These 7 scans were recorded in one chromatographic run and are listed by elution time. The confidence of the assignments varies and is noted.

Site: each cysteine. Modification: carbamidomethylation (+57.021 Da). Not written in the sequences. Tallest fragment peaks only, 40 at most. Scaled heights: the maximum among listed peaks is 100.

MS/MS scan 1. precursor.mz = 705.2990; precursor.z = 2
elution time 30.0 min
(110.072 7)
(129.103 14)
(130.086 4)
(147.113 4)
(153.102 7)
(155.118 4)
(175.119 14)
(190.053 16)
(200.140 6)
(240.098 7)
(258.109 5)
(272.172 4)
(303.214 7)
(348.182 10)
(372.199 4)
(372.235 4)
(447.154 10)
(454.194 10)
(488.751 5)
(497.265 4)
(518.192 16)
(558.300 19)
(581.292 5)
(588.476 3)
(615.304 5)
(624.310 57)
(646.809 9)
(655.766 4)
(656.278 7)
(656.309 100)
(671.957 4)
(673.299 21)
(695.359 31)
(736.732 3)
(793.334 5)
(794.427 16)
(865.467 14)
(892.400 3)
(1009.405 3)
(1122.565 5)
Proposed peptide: [Acetyl]-M[Oxidation]EQAVHGES[Phospho]KR
Probability: 99%
Modified residues: acetylation on the N-terminus, oxidation on M1 and phosphorylation on S9
Molecular formula: C53H89N18O23PS
Matched intensity: 70%
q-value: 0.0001
Protein match: Sterol-4-alpha-carboxylate 3-dehydrogenase, decarboxylating (Nsdhl, Q9R1J0)
Neutral mass: 1408.583 Da
Ions assigned: y(1) 175.119; y(2) 303.214; y(5) 656.278; y(6) 793.334; y(7) 892.400; b(1) 190.053; b(3) 447.154; b(4) 518.192; y(3)-H3PO4 372.235; y(5)-H3PO4 558.300; y(6)-H3PO4 695.359; y(6)-H3PO4 2+ 348.182; y(7)-H3PO4 794.427; y(8)-H3PO4 865.467; y(9)-H3PO4 2+ 497.265; y(10)-H3PO4 1122.565; b(4)-CH4SO 454.194; b(9)-H3PO4 1009.405; precursor-H3PO4 2+ 656.309; precursor-CH4SO 2+ 673.299; EQ-H2O internal 240.098; EQ internal 258.109; imm H 110.072

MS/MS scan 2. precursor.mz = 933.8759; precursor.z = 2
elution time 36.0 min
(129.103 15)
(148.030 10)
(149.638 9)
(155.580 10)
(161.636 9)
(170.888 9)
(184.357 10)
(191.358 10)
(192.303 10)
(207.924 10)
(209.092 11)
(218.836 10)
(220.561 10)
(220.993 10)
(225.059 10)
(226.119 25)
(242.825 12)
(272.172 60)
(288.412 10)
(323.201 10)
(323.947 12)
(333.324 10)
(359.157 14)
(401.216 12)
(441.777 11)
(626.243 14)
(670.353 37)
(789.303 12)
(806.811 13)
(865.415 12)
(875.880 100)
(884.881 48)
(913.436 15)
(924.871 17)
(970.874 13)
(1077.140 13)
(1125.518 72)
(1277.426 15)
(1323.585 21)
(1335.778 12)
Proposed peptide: DKDSS[Phospho]EPDENPATEPR
Probability: 65%
Could also be: DKDS[Phospho]SEPDENPATEPR - 20%
The fragments leave the site open.
Protein match: Hepatic and glial cell adhesion molecule (Hepacam, Q640R3)
Neutral mass: 1865.737 Da
Ions assigned (top candidate): y(2) 272.172; y(3) 401.216; y(6) 670.353; y(8) 913.436; y(10) 1125.518; b(3) 359.157; y(12)-H3PO4 1323.585; b(2)-H2O 226.119; b(11)-NH3 1277.426; precursor-H3PO4 2+ 884.881; precursor-H2O 2+ 924.871

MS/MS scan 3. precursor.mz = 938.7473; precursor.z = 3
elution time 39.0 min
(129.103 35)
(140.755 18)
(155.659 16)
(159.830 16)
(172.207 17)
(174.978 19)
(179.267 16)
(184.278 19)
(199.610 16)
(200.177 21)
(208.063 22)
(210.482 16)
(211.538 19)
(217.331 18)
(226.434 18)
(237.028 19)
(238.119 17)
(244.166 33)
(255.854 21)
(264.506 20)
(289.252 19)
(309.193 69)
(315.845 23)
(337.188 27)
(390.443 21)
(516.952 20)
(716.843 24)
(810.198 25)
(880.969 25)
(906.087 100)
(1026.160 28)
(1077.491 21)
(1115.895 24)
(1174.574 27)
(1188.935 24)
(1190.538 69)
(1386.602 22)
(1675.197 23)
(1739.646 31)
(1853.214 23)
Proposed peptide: AS[Phospho]PVPEDHAEAAGAEQGGESTEGNAKPK
Probability: 60%
Neutral mass: 2813.220 Da
Ions assigned: y(2) 244.166; y(12) 1174.574; y(22) 2+ 1077.491; y(24) 2+ 1190.538; y(1)-H2O 129.103; b(3)-H3PO4 238.119; b(4)-H3PO4 337.188; precursor-H3PO4 3+ 906.087

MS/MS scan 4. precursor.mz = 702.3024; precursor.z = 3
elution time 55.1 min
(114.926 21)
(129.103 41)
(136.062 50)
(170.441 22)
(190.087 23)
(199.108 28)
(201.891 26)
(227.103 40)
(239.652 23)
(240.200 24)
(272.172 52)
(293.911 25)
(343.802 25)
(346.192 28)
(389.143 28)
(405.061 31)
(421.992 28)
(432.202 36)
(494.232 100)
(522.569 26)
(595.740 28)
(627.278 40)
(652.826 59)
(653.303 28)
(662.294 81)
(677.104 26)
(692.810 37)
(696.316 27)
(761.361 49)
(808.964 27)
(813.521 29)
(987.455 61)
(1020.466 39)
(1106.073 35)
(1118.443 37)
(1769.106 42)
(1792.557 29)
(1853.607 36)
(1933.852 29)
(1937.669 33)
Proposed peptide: KSEGS[Phospho]PPPEEPEVTECPR
Probability: 85%
Modified residues: phosphorylation on S5
Molecular formula: C84H134N23O36PS
Matched intensity: 33%
Protein match: Signal-induced proliferation-associated 1-like protein 2 (Sipa1l2, Q80TE4)
Neutral mass: 2103.885 Da
Ions assigned: y(2) 272.172; y(3) 432.202; y(5) 662.294; y(6) 761.361; y(8) 987.455; y(8) 2+ 494.232; b(10) 1118.443; b(2)-NH3 199.108; b(10)-H3PO4 1020.466

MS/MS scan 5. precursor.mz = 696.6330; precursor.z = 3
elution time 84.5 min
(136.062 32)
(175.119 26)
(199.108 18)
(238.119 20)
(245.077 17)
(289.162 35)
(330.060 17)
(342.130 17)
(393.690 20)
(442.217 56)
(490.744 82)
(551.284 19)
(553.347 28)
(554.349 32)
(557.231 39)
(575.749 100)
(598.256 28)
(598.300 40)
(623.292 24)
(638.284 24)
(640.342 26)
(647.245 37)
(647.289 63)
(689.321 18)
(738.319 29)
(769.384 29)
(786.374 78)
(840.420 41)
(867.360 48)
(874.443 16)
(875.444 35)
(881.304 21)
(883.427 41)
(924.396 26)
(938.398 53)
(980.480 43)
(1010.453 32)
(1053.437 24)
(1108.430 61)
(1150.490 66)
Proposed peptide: RSS[Phospho]LVDEAPEDEEFEQK
Probability: 55%
Could also be: RS[Phospho]SLVDEAPEDEEFEQK - 35%
The fragments leave the site open.
Protein match: Pericentriolar material 1 protein (Pcm1, Q9R0L6)
Neutral mass: 2086.877 Da
Ions assigned (top candidate): y(4) 551.284; y(7) 924.396; y(8) 1053.437; y(9) 1150.490; y(9) 2+ 575.749; b(5) 623.292; b(6) 738.319; b(7) 867.360; b(8) 938.398; b(6)-H3PO4 640.342; b(7)-H3PO4 769.384; b(8)-H3PO4 840.420; PED internal 342.130

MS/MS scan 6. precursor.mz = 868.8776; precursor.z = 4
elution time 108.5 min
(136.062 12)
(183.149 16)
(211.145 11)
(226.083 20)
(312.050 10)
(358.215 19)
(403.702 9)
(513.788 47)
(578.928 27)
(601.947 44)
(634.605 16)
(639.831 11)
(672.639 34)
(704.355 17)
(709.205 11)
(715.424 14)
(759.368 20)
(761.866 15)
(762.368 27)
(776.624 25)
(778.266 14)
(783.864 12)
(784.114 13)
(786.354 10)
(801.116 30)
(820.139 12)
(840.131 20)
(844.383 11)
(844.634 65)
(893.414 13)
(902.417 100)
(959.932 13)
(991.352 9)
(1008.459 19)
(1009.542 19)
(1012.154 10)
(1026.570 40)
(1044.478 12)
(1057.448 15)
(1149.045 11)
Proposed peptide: SSS[Phospho]PTSHWKPLAPDPS[Phospho]DDEHDPVDSISRPR
Probability: 45%
Could also be: S[Phospho]SSPTSHWKPLAPDPS[Phospho]DDEHDPVDSISRPR - 15%; SS[Phospho]SPTSHWKPLAPDPS[Phospho]DDEHDPVDSISRPR - 15%; SSSPTS[Phospho]HWKPLAPDPS[Phospho]DDEHDPVDSISRPR - 10%
The fragments leave the site open.
Protein match: Unconventional myosin-XVIIIa (Myo18a, Q9JMH9)
Neutral mass: 3471.481 Da
Ions assigned (top candidate): y(6) 715.424; y(6) 2+ 358.215; y(9) 1026.570; y(9) 2+ 513.788; y(11) 2+ 639.831; y(12) 2+ 704.355; y(13) 2+ 761.866; y(16) 3+ 634.605; y(18) 2+ 1057.448; y(27) 3+ 1044.478; b(14) 2+ 786.354; y(9)-NH3 1009.542; y(16)-H3PO4 2+ 902.417; y(17)-H3PO4 2+ 959.932; y(18)-H3PO4 2+ 1008.459; y(21)-H3PO4 2+ 1149.045; precursor-H3PO4 4+ 844.383; PL-CO internal 183.149; PL internal 211.145

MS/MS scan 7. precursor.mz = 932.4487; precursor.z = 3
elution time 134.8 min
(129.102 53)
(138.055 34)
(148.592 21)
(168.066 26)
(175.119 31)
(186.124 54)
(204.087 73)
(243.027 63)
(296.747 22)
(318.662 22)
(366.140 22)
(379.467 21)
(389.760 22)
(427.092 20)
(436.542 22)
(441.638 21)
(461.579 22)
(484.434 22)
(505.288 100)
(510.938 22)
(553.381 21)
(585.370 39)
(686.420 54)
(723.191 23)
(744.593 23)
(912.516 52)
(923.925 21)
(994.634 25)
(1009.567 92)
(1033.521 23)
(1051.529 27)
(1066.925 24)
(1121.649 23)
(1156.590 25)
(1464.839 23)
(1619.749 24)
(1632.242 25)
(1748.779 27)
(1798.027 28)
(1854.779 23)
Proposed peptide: [Gln->pyro-Glu]-QDAIGKPPPSSTSAGNQS[Phospho]PPETPVLTR
Probability: 55%
Could also be: [Gln->pyro-Glu]-QDAIGKPPPSSTS[Phospho]AGNQSPPETPVLTR - 10%; [Gln->pyro-Glu]-QDAIGKPPPS[Phospho]STSAGNQSPPETPVLTR - 10%; [Gln->pyro-Glu]-QDAIGKPPPSS[Phospho]TSAGNQSPPETPVLTR - 10%
The fragments leave the site open.
Protein match: Protein kinase C binding protein 1 (Zmynd8, Q80Y82)
Neutral mass: 2794.324 Da
Ions assigned (top candidate): y(1) 175.119; y(5) 585.370; y(6) 686.420; y(8) 912.516; y(9) 1009.567; y(9) 2+ 505.288; y(3)-H2O 2+ 186.124; y(21)-H3PO4 2+ 1051.529

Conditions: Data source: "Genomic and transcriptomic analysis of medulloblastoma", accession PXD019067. The sample under study is from Mus musculus. Protease used: trypsin. Data acquired on LTQ Orbitrap Elite.